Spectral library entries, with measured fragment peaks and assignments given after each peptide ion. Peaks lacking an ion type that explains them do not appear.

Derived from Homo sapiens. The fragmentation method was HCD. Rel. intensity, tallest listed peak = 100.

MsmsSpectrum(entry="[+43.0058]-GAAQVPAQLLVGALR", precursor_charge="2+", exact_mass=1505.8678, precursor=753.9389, peaks={143.08: (1, "int AA"), 144.08: (2, "a2"), 169.10: (1, "int PA"), 172.07: (21, "b2"), 175.12: (4, "y1"), 200.10: (11, "int AQ"), 200.14: (3, "int QV-CO"), 215.11: (3, "a3"), 228.13: (3, "int QV"), 242.15: (3, "int QL"), 243.11: (38, "b3"), 271.14: (5, "int AAQ"), 297.15: (5, "int PAQ"), 325.18: (1, "int QVP"), 341.22: (1, "int LVGA"), 353.16: (1, "b4-H2O"), 371.17: (16, "b4"), 410.24: (5, "int PAQL"), 416.26: (4, "y4"), 453.21: (1, "b5-NH3"), 470.23: (3, "b5"), 515.33: (4, "y5"), 523.32: (3, "int PAQLL"), 622.39: (2, "int PAQLLV"), 628.41: (3, "y6"), 741.49: (3, "y7"), 869.56: (2, "y8"), 940.59: (3, "y9"), 1020.62: (2, "y10-NH3"), 1037.64: (100, "y10"), 1136.71: (10, "y11"), 1247.74: (1, "y12-NH3"), 1264.77: (3, "y12")})
Estimated confidence: very high, 99%